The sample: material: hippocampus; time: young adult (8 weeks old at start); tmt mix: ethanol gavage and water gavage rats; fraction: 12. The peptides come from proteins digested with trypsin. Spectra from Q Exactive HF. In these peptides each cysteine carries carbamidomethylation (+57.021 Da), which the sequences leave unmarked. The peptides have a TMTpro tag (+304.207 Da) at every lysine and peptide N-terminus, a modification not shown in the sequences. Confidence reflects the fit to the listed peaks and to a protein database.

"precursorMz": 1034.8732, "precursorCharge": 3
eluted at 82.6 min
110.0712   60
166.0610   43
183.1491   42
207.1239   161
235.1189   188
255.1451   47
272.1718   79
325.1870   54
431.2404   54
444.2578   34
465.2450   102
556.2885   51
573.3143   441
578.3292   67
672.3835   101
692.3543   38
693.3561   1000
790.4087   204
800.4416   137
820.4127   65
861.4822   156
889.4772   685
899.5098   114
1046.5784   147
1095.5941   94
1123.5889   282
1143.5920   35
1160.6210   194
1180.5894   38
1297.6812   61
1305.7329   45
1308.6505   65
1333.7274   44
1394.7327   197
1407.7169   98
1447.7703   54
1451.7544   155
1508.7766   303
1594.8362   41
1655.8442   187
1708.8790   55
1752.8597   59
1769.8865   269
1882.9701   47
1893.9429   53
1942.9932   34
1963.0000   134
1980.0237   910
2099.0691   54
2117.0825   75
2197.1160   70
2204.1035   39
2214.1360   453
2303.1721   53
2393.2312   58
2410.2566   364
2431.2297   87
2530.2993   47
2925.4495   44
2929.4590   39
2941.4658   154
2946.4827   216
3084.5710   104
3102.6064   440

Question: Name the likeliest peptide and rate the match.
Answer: CLDPVPHPINFGGPHNFVQVPGFPR
Reliability: near certain, 99%
Could also be: none in contention

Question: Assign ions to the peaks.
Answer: 272.17 y2; 573.31 y5; 672.38 y6; 800.44 y7; 899.51 y8; 1046.58 y9; 1160.62 y10; 1297.68 y11; 1394.73 y12; 1451.75 y13; 1508.78 y14; 1655.84 y15; 1769.89 y16; 1882.97 y17; 1980.02 y18; 2117.08 y19; 2214.14 y20; 2410.26 y22; 465.25 b1; 578.33 b2; 693.36 b3; 790.41 b4; 889.48 b5; 1123.59 b7; 1333.73 b9; 1447.77 b10; 1594.84 b11; 1708.88 b13; 1942.99 b15; 2204.10 b17; 2303.17 b18; 2431.23 b19; 2530.30 b20; 255.15 y2-NH3; 556.29 y5-NH3; 1143.59 y10-NH3; 1752.86 y16-NH3; 1963.00 y18-NH3; 2197.12 y20-NH3; 2393.23 y22-NH3; 1407.72 b23-NH3++; 861.48 a5; 1095.59 a7; 1305.73 a9; 3102.61 precursor; 207.12 internal-PH-CO; 235.12 internal-PH; 325.19 internal-PIN; 431.24 internal-PVPH; 110.07 H immonium

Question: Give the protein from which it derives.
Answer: Contactin-associated protein 1 (Cntnap1, P97846), residues 356 to 380.

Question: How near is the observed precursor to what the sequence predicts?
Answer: Calculated m/z 1034.8734 implies an error of -0.2 ppm.